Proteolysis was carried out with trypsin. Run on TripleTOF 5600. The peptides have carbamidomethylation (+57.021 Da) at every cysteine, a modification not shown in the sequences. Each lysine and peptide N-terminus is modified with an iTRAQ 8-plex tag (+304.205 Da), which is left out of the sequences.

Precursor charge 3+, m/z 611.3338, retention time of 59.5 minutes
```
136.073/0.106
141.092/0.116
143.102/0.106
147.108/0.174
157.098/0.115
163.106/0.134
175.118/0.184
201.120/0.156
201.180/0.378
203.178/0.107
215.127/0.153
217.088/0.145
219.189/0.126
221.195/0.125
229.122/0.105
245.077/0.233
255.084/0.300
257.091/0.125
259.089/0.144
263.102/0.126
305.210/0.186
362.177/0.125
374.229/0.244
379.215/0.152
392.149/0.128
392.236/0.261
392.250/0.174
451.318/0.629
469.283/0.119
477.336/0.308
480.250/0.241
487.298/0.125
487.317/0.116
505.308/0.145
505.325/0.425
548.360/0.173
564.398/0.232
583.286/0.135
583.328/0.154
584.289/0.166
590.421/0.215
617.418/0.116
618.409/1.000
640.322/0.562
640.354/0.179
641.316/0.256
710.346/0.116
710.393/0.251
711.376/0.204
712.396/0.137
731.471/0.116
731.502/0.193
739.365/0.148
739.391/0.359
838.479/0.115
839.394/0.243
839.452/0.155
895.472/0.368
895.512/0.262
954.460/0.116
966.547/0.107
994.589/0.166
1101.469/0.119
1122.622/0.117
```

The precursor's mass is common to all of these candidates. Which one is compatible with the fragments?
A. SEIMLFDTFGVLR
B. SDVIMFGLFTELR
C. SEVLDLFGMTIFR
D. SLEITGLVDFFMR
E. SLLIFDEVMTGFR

SLLIFDEVMTGFR, labeled E. The matched b and y ions number 2 for A, 2 for B, 2 for C, 3 for D and 9 for E.

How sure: very strong, 99%
Peak identities:
618.41 b3+
505.33 b2+
477.34 a2+
839.39 y7+
480.25 y4+
590.42 a3+
731.50 b4+
305.21 cleaved tag
175.12 y1+
392.25 b1+
379.22 y3+
362.18 y3-NH3+
1122.62 b7+
487.32 b2-H2O+